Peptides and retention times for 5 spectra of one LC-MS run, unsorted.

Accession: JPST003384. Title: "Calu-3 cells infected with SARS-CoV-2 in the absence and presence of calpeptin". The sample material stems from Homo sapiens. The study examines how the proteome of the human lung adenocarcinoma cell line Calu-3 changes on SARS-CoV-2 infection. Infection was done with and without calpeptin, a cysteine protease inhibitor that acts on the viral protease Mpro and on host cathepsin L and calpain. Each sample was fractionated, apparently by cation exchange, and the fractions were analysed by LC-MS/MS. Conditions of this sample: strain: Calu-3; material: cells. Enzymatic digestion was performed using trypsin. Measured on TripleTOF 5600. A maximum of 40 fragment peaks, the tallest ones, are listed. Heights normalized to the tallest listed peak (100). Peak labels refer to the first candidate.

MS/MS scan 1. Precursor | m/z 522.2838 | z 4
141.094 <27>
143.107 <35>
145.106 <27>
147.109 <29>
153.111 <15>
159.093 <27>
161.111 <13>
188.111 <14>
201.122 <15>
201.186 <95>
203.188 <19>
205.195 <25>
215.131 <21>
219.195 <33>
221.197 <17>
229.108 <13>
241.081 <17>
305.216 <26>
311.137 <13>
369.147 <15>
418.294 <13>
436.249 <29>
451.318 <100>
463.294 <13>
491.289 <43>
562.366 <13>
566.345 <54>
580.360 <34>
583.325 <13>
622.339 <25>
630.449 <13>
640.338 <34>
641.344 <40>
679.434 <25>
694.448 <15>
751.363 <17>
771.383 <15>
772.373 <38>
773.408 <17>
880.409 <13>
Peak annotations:
159.09 Imm-W
451.32 y1+
463.29 a1+
491.29 b1+
566.35 y2+
622.34 b2+
679.43 y3+
751.36 b3+
880.41 b4+
Proposed peptides:
1. [+304.2054]-WMEEQAQSLIDK[+304.2054] [99%]
RT: 51.8 min

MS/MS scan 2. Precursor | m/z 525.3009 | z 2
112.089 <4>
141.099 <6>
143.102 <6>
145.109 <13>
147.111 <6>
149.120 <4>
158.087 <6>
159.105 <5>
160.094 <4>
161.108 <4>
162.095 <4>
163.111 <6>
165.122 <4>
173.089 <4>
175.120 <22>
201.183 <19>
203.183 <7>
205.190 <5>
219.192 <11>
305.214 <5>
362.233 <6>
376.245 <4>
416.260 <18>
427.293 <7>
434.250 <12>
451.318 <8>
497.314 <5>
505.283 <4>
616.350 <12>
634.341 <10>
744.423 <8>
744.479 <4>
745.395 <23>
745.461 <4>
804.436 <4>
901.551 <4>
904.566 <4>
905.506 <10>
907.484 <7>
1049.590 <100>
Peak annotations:
175.12 y1+
416.26 y4+
434.25 b1+
505.28 b2+
616.35 y6+
634.34 b3+
804.44 b5+
1049.59 prec+
Proposed peptides:
1. [+304.2054]-EAELGAR [95%]
RT: 26.4 min

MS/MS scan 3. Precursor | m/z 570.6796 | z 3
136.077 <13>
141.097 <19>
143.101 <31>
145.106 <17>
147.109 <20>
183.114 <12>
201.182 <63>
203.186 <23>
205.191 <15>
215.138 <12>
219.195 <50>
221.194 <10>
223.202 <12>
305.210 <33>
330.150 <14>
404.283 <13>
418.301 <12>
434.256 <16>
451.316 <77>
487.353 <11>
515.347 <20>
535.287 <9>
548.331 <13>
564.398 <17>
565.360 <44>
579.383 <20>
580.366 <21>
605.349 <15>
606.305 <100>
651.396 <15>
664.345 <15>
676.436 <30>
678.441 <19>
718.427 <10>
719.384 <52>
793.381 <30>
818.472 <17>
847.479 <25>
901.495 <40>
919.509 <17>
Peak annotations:
305.21 intact tag
434.26 b1+
451.32 y1+
548.33 y2-NH3+
565.36 y2+
606.31 b3+
678.44 y3+
719.38 b4+
818.47 b5+
901.50 b6-H2O+
919.51 b6+
Proposed peptides:
1. [+304.2054]-EGDIVTLINK[+304.2054] [99%]
RT: 46.6 min

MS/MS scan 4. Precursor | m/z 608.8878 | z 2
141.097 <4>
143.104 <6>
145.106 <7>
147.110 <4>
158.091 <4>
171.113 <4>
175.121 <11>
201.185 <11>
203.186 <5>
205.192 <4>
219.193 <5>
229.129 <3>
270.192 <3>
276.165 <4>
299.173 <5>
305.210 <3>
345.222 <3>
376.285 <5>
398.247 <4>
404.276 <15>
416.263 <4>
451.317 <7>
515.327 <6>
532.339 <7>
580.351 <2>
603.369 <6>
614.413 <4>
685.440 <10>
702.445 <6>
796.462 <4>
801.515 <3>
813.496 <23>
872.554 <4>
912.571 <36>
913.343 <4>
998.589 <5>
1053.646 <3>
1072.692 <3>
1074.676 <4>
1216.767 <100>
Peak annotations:
158.09 y1-NH3+
175.12 y1+
229.13 y2-NH3+
299.17 QAV internal
305.21 intact tag
345.22 y3+
376.29 a1+
404.28 b1+
416.26 y4+
515.33 y5+
532.34 b2+
603.37 b3+
685.44 y7+
702.45 b4+
796.46 y8-NH3+
801.52 b5+
813.50 y8+
872.55 b6+
1216.77 prec+
Proposed peptides:
1. [+304.2054]-VQAVVAVAR [99%]
RT: 40.9 min

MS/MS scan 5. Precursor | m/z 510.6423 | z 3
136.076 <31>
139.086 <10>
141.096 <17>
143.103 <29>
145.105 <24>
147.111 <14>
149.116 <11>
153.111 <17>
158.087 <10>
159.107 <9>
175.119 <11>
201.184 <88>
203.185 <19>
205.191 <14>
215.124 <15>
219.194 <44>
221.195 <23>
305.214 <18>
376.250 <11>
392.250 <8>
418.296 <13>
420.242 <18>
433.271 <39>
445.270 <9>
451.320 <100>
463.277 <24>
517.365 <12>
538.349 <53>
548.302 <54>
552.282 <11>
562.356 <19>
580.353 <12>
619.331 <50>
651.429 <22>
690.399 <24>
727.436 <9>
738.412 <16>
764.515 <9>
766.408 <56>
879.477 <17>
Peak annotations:
305.21 intact tag
433.27 b1+
451.32 y1+
538.35 y2+
548.30 b2+
619.33 b3+
651.43 y3+
738.41 a4+
764.52 y4+
766.41 b4+
879.48 b5+
Proposed peptides:
1. [+304.2054]-QDAFLLSK[+304.2054] [99%]
RT: 41.9 min